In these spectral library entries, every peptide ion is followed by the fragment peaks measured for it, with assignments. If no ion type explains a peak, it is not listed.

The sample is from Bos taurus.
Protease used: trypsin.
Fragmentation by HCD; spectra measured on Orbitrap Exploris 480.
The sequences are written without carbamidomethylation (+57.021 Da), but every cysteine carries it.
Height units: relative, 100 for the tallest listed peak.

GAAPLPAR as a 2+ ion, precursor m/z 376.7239
[129.066,66] [b_2]
[158.092,11] [y_1-NH3]
[175.119,58] [y_1]
[200.103,10] [b_3]
[277.176,28] [y_5++]
[326.182,19] [y_3-NH3]
[343.208,98] [y_3]
[456.292,24] [y_4]
[553.345,100] [y_5]
[624.381,12] [y_6]
Assignment confidence: 0.99